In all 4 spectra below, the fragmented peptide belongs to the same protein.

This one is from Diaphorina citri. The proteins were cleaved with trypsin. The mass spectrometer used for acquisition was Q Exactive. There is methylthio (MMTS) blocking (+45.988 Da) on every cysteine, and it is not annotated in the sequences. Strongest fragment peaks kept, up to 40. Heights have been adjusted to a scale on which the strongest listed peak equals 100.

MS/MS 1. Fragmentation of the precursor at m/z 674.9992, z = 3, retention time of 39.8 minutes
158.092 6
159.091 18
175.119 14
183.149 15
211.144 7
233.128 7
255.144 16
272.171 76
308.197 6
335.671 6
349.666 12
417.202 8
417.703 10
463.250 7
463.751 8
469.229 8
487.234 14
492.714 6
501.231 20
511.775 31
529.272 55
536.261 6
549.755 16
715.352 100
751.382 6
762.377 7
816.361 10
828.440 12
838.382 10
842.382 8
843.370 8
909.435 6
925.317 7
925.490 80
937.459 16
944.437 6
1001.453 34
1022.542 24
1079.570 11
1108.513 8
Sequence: YPIHTGM(+15.99)QGPPIWGAEPR (prob. 98%)
Ion assignments: 175.119 y1; 272.171 y2; 529.272 y5; 715.352 y6; 828.440 y7; 925.490 y8; 463.250 y8(2+); 1022.542 y9; 511.775 y9(2+); 1079.570 y10; 944.437 b8; 1001.453 b9; 501.231 b9(2+); 549.755 b10(2+); 158.092 y1-NH3; 255.144 y2-NH3; 349.666 y6-NH3(2+); 937.459 b9-CH4SO; 492.714 b9-NH3(2+); 233.128 a2; 183.149 int PI-CO; 211.144 int PI; 308.197 int PPI; 159.091 W immonium; 463.751 y8(2+) M+1

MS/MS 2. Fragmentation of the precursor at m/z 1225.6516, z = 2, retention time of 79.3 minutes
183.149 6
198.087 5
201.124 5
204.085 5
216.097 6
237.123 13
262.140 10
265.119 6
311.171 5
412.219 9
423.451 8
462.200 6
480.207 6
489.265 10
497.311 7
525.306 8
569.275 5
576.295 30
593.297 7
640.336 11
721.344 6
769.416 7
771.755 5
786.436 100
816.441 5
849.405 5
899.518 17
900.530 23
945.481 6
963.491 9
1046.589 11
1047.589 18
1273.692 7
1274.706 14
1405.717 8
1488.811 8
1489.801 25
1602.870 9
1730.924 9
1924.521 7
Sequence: TYQSLQQLSQNIFLPISNIDK (prob. 99%)
Ion assignments: 262.140 y2; 489.265 y4; 576.295 y5; 786.436 y7; 899.518 y8; 1046.589 y9; 1488.811 y13; 265.119 b2; 480.207 b4; 593.297 b5; 721.344 b6; 849.405 b7; 769.416 y7-NH3; 462.200 b4-H2O; 945.481 b8-NH3; 237.123 a2; 198.087 int QS-H2O; 201.124 int SL; 216.097 int QS; 412.219 int PISN; 525.306 int PISNI

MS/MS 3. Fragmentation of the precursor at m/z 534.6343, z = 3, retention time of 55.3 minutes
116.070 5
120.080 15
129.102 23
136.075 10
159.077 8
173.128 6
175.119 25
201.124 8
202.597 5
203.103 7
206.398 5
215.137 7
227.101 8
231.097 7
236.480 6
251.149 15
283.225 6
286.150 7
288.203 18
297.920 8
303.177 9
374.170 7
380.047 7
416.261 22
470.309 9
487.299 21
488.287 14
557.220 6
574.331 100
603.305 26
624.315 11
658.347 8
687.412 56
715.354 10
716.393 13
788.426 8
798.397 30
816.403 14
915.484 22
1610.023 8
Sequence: KLDDSVGTVISALQR (prob. 99%)
Ion assignments: 175.119 y1; 303.177 y2; 416.261 y3; 487.299 y4; 574.331 y5; 687.412 y6; 658.347 b6; 715.354 b7; 816.403 b8; 915.484 b9; 286.150 y2-NH3; 798.397 b8-H2O; 159.077 int GT; 173.128 int TV-CO; 201.124 int TV

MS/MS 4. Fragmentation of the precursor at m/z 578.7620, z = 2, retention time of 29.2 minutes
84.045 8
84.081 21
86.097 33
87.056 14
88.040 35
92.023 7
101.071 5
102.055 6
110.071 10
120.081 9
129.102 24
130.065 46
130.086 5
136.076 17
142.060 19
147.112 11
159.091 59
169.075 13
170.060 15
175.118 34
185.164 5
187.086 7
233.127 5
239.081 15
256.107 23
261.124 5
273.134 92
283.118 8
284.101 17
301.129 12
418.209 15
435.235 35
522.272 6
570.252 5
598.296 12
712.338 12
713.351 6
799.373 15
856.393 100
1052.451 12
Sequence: NWGSNYPYR (prob. 99%)
Ion assignments: 175.118 y1; 435.235 y3; 598.296 y4; 712.338 y5; 799.373 y6; 856.393 y7; 301.129 b2; 418.209 y3-NH3; 283.118 b2-H2O; 284.101 b2-NH3; 87.056 a1; 273.134 a2; 570.252 p-NH3(2+); 233.127 int YP-CO; 261.124 int YP; 136.076 Y immonium; 159.091 W immonium

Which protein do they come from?
Arylsulfatase B-like (LOC103517846, A0A1S3DG86).

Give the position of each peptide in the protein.
YPIHTGMQGPPIWGAEPR (85-102), KLDDSVGTVISALQR (258-272), NWGSNYPYR (302-310), TYQSLQQLSQNIFLPISNIDK (442-462).

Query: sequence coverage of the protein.
63 out of 555 residues (11%).